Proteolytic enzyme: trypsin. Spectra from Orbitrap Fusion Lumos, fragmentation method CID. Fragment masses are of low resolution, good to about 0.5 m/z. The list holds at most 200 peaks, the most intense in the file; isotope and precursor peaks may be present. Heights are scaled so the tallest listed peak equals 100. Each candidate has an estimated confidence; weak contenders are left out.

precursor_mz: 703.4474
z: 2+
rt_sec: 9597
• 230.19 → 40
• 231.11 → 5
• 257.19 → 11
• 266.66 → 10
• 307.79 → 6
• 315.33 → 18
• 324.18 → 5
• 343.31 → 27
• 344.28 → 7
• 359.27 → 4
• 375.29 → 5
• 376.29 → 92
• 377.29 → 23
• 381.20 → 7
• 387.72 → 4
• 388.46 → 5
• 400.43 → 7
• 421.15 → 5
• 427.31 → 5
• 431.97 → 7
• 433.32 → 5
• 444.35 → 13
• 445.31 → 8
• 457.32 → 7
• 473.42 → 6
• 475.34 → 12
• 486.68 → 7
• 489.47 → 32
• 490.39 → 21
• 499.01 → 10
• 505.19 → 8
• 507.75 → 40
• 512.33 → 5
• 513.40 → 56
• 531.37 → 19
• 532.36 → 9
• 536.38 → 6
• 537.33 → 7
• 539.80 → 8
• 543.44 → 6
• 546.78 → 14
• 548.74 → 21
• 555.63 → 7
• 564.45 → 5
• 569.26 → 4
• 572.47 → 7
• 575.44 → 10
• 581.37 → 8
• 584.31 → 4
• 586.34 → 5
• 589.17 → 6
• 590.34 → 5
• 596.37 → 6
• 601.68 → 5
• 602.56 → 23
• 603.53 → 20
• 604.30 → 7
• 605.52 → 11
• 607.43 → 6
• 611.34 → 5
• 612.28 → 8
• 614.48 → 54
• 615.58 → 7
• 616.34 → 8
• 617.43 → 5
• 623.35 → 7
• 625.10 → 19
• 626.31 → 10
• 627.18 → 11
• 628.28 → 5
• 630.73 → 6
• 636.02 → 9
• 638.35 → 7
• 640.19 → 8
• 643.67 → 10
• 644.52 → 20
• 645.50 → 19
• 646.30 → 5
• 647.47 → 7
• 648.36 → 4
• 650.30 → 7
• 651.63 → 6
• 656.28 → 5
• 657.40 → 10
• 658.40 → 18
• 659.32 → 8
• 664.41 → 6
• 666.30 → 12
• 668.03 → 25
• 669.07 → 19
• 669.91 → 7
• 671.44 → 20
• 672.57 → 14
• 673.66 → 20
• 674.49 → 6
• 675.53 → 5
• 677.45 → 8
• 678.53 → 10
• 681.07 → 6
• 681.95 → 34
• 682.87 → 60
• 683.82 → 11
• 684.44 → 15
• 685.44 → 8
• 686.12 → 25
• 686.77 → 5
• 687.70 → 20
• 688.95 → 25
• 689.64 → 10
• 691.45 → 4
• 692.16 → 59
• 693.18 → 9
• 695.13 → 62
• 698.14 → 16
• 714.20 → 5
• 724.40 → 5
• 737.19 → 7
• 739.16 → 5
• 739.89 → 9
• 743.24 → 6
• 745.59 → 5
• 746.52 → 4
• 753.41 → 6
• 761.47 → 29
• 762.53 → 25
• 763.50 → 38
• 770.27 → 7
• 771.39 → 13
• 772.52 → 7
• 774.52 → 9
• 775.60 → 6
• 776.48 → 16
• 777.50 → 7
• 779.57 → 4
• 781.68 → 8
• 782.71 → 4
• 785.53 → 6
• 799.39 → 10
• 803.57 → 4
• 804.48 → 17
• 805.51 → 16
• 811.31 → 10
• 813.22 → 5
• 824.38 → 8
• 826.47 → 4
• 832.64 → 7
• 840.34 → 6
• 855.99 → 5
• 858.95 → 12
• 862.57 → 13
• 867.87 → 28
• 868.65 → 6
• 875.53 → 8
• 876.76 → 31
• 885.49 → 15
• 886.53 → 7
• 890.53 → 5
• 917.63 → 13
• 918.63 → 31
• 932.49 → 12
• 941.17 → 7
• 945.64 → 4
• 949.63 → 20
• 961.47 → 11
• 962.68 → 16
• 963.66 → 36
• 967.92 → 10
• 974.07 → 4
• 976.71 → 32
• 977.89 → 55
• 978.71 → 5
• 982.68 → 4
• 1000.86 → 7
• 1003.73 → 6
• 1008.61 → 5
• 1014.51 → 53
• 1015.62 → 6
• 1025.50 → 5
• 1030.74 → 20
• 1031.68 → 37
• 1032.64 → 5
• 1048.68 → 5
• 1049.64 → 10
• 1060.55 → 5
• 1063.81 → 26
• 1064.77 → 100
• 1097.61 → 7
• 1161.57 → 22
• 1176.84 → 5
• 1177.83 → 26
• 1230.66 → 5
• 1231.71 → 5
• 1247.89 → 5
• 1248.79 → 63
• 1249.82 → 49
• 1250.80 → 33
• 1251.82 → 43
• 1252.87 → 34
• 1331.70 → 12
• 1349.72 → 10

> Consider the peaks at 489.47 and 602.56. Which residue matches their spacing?
Observed difference: 113.09. Matching residue: leucine or isoleucine (L/I). Residue mass: 113.08.

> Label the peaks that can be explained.
a1 = 315.33 | b1 = 343.31 | y1-NH3 = 359.27 | y1 = 376.29 | y1 M+1 = 377.29 | b2 = 444.35 | y2 = 489.47 | b3-H2O = 513.40 | b3 = 531.37 | b3 M+1 = 532.36 | y3 = 602.56 | b4 = 644.52 | b5 = 804.48 | y5 = 875.53 | b6 = 917.63 | y6 = 962.68 | b7 = 1030.74 | y7 = 1063.81

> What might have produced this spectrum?
  [+229.1629]-ITSLC[+57.0215]LLK[+229.1629]	confident